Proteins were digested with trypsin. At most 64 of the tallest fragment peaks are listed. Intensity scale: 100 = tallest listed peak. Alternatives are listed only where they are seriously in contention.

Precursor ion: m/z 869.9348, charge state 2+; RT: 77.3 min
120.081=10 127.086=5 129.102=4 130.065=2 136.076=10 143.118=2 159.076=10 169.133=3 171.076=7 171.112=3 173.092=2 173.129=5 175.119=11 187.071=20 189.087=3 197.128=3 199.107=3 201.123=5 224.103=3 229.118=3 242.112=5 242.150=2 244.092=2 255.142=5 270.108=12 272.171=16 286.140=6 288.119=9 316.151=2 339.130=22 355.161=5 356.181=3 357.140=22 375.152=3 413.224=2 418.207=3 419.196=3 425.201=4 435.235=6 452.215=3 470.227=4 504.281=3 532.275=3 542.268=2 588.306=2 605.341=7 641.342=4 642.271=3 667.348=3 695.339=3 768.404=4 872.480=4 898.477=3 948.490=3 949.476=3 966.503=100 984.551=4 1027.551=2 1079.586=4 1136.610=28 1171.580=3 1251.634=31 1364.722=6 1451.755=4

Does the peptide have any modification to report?
No, none to report.

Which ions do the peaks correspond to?
* 175.119 = y1 +R
* 272.171 = y2 +P
* 435.235 = y3 +Y
* 605.341 = y5 +GL
* 768.404 = y6 +Y
* 966.503 = y8 +PT
* 1079.586 = y9 +L
* 1136.610 = y10 +G
* 1251.634 = y11 +D
* 1364.722 = y12 +I
* 1451.755 = y13 +S
* 187.071 = b2 +DA
* 288.119 = b3 +T
* 375.152 = b4 +S
* 255.142 = y2-NH3
* 418.207 = y3-NH3
* 948.490 = y8-H2O
* 949.476 = y8-NH3
* 270.108 = b3-H2O
* 357.140 = b4-H2O
* 470.227 = b5-H2O
* 642.271 = b7-H2O
* 159.076 = a2
* 143.118 = internal-GL-CO
* 171.076 = internal-TS-H2O
* 171.112 = internal-GL
* 173.092 = internal-AT
* 173.129 = internal-SI-CO
* 189.087 = internal-TS
* 199.107 = internal-PT
* 201.123 = internal-SI
* 229.118 = internal-ID
* 286.140 = internal-IDG
* 316.151 = internal-SID
* 419.196 = internal-PTYG
* 532.275 = internal-PTYGL
* 695.339 = internal-PTYGLY
* 136.076 = imm Y

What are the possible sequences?
DATSIDGLPTYGLYPR
Match confidence: 99%

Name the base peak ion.
The identity of the m/z 966.503 peak is y8: the last 8 residues (PTYGLYPR), charge 1+.

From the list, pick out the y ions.
y1, y2, y3, y5, y6, y8, y9, y10, y11, y12 and y13.